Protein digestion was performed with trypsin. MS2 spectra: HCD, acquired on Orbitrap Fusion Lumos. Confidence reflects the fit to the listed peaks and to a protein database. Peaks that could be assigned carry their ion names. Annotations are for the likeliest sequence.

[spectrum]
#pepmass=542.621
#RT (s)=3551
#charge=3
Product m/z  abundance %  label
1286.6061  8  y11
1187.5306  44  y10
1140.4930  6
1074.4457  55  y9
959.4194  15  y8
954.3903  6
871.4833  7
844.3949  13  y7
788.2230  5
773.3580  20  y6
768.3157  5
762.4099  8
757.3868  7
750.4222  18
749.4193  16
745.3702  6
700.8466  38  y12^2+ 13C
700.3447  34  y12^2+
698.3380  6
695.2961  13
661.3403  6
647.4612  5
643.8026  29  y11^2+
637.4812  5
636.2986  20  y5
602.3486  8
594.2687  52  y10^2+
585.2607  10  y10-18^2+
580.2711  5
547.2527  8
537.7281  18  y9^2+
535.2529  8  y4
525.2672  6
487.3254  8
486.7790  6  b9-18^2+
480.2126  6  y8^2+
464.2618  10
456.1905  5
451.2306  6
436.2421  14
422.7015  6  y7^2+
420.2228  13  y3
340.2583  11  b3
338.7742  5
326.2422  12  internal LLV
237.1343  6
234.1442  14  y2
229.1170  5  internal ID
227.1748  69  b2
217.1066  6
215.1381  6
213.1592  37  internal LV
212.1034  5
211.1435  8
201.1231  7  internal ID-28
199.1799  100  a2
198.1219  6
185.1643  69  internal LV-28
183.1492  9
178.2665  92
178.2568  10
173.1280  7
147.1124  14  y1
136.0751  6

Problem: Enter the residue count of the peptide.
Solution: Length: 14 residues.

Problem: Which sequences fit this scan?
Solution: {"ILLVIDDAHTDWSK": 0.99}

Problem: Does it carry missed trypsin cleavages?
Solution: None were missed.

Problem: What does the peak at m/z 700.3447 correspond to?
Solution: At m/z 700.3447: y12^2+, corresponding to the last 12 residues (LVIDDAHTDWSK), charge 2+.

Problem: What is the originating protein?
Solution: Synapsin III (SYN3, A9CB45, Papio anubis), residues 93 to 106.

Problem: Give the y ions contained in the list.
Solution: y1, y2, y3, y4, y5, y6, y7, y8, y9, y10, y11 and y12.